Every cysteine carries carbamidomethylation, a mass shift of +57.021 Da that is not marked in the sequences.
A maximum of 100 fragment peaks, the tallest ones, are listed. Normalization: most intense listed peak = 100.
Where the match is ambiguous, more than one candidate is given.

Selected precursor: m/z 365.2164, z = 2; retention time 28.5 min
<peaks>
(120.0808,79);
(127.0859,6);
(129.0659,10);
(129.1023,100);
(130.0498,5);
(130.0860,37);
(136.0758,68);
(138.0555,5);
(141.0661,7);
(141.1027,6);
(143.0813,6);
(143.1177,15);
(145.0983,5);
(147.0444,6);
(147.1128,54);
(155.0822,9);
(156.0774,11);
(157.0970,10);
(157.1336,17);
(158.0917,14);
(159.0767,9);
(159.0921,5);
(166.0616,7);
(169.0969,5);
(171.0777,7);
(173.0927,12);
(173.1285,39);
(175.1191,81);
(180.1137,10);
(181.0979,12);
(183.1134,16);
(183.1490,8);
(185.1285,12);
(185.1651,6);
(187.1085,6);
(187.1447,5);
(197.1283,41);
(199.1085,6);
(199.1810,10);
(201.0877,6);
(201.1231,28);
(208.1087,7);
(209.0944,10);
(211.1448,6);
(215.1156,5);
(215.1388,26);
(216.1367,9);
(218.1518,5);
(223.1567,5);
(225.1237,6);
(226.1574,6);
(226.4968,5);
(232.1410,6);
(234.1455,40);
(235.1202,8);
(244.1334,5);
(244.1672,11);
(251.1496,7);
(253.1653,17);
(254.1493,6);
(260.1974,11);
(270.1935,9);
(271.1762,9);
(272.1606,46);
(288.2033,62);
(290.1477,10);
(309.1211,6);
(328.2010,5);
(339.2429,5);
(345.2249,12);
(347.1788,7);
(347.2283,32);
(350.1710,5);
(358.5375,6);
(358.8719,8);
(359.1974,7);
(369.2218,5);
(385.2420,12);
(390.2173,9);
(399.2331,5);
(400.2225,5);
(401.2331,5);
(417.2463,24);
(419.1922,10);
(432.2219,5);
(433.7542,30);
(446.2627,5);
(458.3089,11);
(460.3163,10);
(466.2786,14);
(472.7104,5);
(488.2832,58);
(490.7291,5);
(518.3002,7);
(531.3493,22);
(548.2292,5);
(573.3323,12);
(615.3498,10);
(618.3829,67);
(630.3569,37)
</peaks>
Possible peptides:
#1 VGDIIGR, probability 0.98
Calculated mass: 728.4181 Da; Error: +0.2 ppm; Explained intensity: 18%; Bonds covered: 6 of 6; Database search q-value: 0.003; Stretches of unproven order: none
Fragment ions:
129.1023: a(2)
175.1191: y(1)
630.3569: y(6)
158.0917: y(1)-NH3
573.3323: y(5)
345.2249: y(3)
458.3089: y(4)
157.0970: b(2)
232.1410: y(2)
328.2010: y(3)-NH3
215.1156: y(2)-NH3

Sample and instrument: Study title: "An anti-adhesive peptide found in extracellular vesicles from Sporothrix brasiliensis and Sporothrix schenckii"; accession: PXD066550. Source organism: Sporothrix sp. Proteins were subjected to digestion with trypsin. Fragmentation by HCD; spectra measured on Orbitrap Exploris 480.